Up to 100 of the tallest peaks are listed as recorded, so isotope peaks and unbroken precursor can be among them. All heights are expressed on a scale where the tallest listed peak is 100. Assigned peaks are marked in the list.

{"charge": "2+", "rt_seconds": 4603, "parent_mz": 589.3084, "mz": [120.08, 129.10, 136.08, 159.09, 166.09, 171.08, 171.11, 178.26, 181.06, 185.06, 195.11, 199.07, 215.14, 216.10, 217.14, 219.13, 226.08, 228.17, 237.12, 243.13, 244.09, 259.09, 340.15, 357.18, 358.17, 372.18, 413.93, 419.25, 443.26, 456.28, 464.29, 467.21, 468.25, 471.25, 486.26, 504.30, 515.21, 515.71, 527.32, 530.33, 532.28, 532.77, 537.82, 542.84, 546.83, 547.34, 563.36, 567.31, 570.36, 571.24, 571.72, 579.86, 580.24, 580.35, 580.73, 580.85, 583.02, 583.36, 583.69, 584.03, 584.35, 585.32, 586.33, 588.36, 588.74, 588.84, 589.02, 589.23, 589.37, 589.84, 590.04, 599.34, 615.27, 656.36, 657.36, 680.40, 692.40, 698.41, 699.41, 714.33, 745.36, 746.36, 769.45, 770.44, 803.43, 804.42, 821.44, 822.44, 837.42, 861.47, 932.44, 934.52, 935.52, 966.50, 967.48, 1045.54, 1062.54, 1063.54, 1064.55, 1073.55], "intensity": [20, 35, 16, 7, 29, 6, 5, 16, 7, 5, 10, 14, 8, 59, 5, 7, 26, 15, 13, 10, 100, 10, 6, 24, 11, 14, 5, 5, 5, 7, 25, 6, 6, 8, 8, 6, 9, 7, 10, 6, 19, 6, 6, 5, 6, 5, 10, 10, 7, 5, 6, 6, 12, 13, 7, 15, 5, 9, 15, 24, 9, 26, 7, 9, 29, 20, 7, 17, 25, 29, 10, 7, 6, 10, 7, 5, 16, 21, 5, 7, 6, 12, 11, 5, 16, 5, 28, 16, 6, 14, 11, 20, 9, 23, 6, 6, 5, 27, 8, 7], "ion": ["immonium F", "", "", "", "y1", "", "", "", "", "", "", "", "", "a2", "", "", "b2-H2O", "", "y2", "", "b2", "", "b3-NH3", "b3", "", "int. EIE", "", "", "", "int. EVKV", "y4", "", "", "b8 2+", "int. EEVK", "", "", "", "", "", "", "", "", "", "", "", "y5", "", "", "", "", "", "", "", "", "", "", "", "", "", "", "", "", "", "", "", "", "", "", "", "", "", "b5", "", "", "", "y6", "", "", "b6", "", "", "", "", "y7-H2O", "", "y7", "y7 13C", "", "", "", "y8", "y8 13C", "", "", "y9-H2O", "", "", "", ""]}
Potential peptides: {"NEIEEVKVAF": "firm, 99%"}
Molecular formula: C53H84N12O18
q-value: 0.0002
Protein: Centromere protein H (CENPH, Q9H3R5)
Position in protein: 87-96
Species: Homo sapiens
Precursor neutral mass: 1176.602 Da

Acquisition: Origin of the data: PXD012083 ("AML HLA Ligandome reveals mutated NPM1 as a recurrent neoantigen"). This one is from Homo sapiens. Experimental condition: clinical group: acute myeloid leukemia; extract: HLA-bound peptides (immunoprecipitation). Enzyme: none (no digestion step). The spectra were recorded with HCD fragmentation.